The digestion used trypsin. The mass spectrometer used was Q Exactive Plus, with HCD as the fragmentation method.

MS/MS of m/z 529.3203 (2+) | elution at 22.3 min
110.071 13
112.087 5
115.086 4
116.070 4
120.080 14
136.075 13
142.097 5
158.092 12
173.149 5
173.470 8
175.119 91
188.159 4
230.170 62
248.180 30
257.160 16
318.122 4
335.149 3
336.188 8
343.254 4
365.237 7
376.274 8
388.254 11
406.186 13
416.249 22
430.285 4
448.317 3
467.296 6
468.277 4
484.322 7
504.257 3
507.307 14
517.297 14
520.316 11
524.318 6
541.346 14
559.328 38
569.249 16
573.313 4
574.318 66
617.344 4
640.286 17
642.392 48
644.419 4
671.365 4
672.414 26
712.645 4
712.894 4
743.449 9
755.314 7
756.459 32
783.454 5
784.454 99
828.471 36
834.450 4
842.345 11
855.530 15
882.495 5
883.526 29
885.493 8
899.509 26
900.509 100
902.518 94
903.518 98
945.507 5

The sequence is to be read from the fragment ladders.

Precursor record: m/z 529.3203 | charge 2+ | neutral mass 1056.626 Da.

y-ion series, C-terminus onward, starting at 19.018 (water plus a proton):
y1 175.119: +156.101 = R
y? 484.322: +309.203 = unidentified residues
y? 541.346: +57.024 = G
y? 642.392: +101.046 = T
What is left from the last y ion to MH+: 415.24 = W with the terminal +229.16

b series, read from the N-terminus, beginning at a proton (1.007):
b1 416.249: +415.242 = W with the terminal +229.16
b2 517.297: +101.048 = T
b3 574.318: +57.021 = G
b4 671.365: +97.047 = P
b5 784.454: +113.089 = L/I
b6 883.526: +99.072 = V
Taking water and the last b ion from MH+ leaves 156.10 = R

matched_peptide = (+229.16)-WTGPLVR; calculated_mass = 1056.628 Da. The steps do not tell L from I, so the letters chosen there are not shown by the ladders.

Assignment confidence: 99%
Identified fragments: [(112.087, "imm(R-NH3)"), (158.092, "y1-NH3"), (175.119, "y1"), (230.170, "tag ion"), (257.160, "y2-NH3"), (388.254, "a1"), (416.249, "b1"), (467.296, "y4-NH3"), (484.322, "y4"), (517.297, "b2"), (520.316, "p-H2O^2"), (524.318, "y5-NH3"), (541.346, "y5"), (574.318, "b3"), (642.392, "y6"), (671.365, "b4"), (756.459, "a5"), (784.454, "b5"), (855.530, "a6"), (883.526, "b6")]